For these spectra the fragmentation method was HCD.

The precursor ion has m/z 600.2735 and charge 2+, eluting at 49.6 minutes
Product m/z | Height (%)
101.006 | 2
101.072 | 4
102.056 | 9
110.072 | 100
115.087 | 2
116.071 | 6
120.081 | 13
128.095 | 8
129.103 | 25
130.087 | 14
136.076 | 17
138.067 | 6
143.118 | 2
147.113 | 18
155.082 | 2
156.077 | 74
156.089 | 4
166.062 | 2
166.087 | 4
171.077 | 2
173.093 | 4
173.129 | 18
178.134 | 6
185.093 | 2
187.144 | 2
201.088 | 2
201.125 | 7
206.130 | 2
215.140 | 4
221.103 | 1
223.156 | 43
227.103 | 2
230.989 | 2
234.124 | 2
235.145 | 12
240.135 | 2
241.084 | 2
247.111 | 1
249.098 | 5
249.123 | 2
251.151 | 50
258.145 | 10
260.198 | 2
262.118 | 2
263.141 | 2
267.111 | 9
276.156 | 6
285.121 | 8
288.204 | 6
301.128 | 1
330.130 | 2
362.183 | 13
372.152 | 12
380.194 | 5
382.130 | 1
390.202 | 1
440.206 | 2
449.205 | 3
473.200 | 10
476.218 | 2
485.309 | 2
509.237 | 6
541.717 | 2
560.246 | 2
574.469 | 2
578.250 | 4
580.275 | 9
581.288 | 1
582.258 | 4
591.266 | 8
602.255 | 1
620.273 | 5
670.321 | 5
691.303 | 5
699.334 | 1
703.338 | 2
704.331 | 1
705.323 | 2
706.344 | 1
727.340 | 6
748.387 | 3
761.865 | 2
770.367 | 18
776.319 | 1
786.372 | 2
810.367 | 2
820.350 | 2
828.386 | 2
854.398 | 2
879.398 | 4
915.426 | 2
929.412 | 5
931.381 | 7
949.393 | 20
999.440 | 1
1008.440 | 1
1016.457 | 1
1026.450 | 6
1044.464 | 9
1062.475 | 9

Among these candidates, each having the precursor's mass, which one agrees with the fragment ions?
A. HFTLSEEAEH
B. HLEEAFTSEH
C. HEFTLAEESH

HLEEAFTSEH, listed as B. In terms of matched b and y ions, the counts are 5 for A, 17 for B and 8 for C.

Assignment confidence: 99%
Fragment ions: Imm-E at 102.056; Imm-H at 110.072; Imm-F at 120.081; y1-H2O at 138.067; y1 at 156.077; internal EA-CO at 173.093; internal EA at 201.088; a2 at 223.156; internal FT at 249.123; b2 at 251.151; y2-H2O at 267.111; y2 at 285.121; internal EEA at 330.130; b3-H2O at 362.183; y3 at 372.152; b3 at 380.194; b8-H2O++ at 449.205; y4 at 473.200; b4 at 509.237; b5 at 580.275; precursor-H2O++ at 591.266; y5-H2O at 602.255; y5 at 620.273; y6 at 691.303; b6 at 727.340; y7 at 820.350; b7 at 828.386; b8 at 915.426; y8-H2O at 931.381; y8 at 949.393; b9-H2O at 1026.450; b9 at 1044.464; y9 at 1062.475